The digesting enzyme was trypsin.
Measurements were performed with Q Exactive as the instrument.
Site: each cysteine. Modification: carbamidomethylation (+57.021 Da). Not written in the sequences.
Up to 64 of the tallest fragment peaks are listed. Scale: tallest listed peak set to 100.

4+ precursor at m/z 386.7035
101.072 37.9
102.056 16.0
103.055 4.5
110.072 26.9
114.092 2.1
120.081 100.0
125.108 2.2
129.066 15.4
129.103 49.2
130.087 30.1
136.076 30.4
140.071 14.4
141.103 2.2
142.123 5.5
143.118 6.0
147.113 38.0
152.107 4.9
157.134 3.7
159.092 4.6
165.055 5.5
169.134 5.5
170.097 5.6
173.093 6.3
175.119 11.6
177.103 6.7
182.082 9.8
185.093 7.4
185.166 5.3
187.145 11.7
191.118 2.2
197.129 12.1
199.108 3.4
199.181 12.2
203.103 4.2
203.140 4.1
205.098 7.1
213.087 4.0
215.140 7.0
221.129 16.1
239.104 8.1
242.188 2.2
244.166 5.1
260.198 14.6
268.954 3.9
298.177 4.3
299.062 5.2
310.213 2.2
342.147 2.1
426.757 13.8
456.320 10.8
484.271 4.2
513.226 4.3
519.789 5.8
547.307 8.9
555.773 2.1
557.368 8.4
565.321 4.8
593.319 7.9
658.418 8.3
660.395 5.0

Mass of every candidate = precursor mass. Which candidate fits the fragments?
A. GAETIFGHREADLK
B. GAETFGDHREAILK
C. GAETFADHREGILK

C

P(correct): 99%
Matched peaks:
a2: 101.07
imm E: 102.06
imm H: 110.07
imm F: 120.08
b2: 129.07
y1-H2O: 129.10
y1-NH3: 130.09
y1: 147.11
y3++: 187.15
y2-H2O: 242.19
y2: 260.20
y7++: 426.76
y8++: 484.27
y9++: 519.79
y10++: 593.32